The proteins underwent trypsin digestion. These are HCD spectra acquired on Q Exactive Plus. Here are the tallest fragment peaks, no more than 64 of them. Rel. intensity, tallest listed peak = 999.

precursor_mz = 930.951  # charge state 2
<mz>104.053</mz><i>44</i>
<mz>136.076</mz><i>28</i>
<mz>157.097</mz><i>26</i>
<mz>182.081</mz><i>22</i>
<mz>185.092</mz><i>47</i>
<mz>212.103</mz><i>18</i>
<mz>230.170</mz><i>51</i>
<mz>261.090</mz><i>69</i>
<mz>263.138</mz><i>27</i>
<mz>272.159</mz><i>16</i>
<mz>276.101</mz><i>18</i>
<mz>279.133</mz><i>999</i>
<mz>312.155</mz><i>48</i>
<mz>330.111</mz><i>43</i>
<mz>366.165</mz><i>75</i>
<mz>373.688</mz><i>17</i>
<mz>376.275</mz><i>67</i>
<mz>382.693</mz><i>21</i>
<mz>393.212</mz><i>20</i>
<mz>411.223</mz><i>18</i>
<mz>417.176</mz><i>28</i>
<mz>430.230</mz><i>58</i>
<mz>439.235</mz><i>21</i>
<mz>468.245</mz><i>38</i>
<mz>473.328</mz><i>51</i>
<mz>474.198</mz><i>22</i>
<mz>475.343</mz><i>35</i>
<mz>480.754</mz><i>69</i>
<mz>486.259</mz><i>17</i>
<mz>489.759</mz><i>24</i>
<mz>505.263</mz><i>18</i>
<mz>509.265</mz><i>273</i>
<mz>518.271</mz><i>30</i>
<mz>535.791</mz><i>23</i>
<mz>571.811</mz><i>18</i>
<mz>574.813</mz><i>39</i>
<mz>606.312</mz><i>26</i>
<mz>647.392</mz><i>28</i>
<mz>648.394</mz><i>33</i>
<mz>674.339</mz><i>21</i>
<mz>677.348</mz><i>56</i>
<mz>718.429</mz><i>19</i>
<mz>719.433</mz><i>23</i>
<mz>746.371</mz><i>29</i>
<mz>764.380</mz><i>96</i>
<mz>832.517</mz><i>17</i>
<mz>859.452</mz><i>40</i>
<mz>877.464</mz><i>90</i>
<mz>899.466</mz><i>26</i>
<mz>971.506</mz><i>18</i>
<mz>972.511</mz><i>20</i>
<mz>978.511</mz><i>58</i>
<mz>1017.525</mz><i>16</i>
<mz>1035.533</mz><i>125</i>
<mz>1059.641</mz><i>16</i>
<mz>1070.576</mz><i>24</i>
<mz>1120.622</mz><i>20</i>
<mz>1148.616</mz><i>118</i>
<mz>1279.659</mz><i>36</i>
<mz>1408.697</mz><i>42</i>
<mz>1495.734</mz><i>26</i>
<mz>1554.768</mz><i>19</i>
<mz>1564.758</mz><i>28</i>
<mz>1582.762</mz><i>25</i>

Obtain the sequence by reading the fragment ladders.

The precursor ion (m/z 930.951, charge 2+) has a neutral mass of 1859.887 Da.

y ladder (C-terminus first), start = water + proton (19.018):
y1 182.081: +163.063 = Y
y2 279.133: +97.052 = P
y3 366.165: +87.032 = S
Last y ion to whole peptide (MH+): 1494.73 = residues left unassigned

Start at 1.007 (a proton) and follow the b series from the N-terminus:
b(n) 505.263: +504.256 = a gap that fits M(+15.99) + Q, after taking off the terminal +229.16 (order open)
b(n) 606.312: +101.049 = T
b(n) 677.348: +71.036 = A
b(n) 764.380: +87.032 = S
b(n) 877.464: +113.084 = L/I
b(n) 978.511: +101.047 = T
b(n) 1035.533: +57.022 = G
b(n) 1148.616: +113.083 = L/I
b(n) 1279.659: +131.043 = M
b(n) 1408.697: +129.038 = E
b(n) 1495.734: +87.037 = S
b(n) 1582.762: +87.028 = S
Mass difference, last b ion to MH+ minus H2O: 260.12 = a gap that fits L/I + M(+15.99), or P + Y (order open)

Together the steps give {504.256}TASLTGLMESSPY, with each open stretch written as its mass. I and L are not distinguished.

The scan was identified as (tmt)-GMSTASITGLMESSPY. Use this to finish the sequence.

The gap of 504.256 is (tmt)-GMS, calculated 504.257.
The peptide's calculated mass is 1859.885 Da.

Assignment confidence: 99%
Annotation:
104.05	imm M
136.08	imm Y
157.10	internal-SP-CO
182.08	y1
185.09	internal-SP
230.17	intact tag
261.09	internal-ME
272.16	internal-ASI
279.13	y2
366.17	y3
505.26	b3
606.31	b4
677.35	b5
746.37	b6-H2O
764.38	b6
859.45	b7-H2O
877.46	b7
978.51	b8
1017.53	b9-H2O
1035.53	b9
1120.62	a10
1148.62	b10
1279.66	b11
1408.70	b12
1495.73	b13
1554.77	a14
1564.76	b14-H2O
1582.76	b14